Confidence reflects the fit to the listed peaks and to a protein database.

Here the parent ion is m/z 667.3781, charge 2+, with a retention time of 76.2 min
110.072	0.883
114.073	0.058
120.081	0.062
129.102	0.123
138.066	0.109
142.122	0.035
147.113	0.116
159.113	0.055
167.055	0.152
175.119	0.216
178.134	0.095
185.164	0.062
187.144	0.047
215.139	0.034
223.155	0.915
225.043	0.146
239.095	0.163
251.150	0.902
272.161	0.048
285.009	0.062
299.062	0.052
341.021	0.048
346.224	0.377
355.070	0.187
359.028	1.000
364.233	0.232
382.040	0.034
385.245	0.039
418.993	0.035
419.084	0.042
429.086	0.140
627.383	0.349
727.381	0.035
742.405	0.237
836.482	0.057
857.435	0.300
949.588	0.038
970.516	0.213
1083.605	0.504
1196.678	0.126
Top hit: HLLIN(+0.98)DLPIER - secure
Mods: deamidation on N5
Monoisotopic mass: 1332.7402 Da
Bond coverage: 7 of 10
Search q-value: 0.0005
Observed mass: 1332.742 Da
Order taken from the database: L7-E10
Interpreted peaks: 110.072 is immonium H, 175.119 is y1, 223.155 is a2, 251.150 is b2, 346.224 is b3-H2O, 364.233 is b3, 627.383 is y5, 742.405 is y6, 857.435 is y7, 970.516 is y8, 1083.605 is y9, 1196.678 is y10

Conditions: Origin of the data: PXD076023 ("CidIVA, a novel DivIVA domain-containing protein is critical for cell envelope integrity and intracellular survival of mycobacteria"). Experimental condition: organism: Mycobacterium smegmatis; material: cell lysate immunoprecipitate; treatment: anti-FLAG pull-down; time: 12 h growth. The proteins had been digested by trypsin. The instrument in this experiment was orbitrap; ions were fragmented by HCD.